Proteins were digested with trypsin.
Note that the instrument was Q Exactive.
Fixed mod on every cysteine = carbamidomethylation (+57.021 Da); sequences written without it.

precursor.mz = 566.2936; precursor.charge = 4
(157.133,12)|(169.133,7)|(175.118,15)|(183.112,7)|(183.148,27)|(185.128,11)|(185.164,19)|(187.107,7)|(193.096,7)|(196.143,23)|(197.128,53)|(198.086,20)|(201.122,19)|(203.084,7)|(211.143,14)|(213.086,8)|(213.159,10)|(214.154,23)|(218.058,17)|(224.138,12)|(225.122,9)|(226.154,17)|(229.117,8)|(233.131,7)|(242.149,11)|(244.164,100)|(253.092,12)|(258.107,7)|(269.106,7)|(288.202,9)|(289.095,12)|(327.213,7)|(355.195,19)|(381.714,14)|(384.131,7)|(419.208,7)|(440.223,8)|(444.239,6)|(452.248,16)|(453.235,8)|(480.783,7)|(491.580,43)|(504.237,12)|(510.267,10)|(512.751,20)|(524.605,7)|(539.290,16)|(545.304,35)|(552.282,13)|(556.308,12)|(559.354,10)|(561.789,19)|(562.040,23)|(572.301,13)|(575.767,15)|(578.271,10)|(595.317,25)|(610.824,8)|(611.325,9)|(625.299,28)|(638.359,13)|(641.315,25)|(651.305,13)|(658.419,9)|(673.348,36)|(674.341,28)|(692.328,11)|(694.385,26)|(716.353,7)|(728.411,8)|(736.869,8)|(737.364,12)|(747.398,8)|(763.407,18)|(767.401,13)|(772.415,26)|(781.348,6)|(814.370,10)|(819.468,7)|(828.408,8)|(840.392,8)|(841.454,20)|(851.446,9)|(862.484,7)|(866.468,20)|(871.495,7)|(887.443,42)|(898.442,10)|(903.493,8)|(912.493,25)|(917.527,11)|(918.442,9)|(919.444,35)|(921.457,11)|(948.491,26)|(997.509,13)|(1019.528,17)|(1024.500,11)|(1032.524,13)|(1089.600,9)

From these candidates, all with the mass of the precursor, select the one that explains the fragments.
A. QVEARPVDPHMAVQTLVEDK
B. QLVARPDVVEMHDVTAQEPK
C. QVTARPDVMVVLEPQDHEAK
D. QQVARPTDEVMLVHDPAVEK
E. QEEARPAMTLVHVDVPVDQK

B. Per candidate, the matched b and y ions number 0 for A, 13 for B, 0 for C, 0 for D and 2 for E.

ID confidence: 0.99
Marked peaks:
  187.107 y3^2
  214.154 a2
  224.138 b2-H2O
  225.122 b2-NH3
  226.154 y2-H2O
  242.149 b2
  244.164 y2
  327.213 internal VAR
  355.195 y3-H2O
  381.714 b7-H2O^2
  384.131 internal MHD
  440.223 internal ARPD
  480.783 b9-H2O^2
  504.237 y9-NH3^2
  512.751 y9^2
  545.304 b10-H2O^2
  561.789 precursor-H2O^4
  562.040 precursor-NH3^4
  572.301 y5
  578.271 y10^2
  610.824 b11-H2O^2
  611.325 b11-H2O^2 iso1
  641.315 y17^3
  673.348 y6
  674.341 y18^3
  692.328 y12^2
  736.869 b13-H2O^2
  737.364 b13-NH3^2
  763.407 b7-NH3
  772.415 y7
  887.443 y8
  1024.500 y9
  1089.600 b10-H2O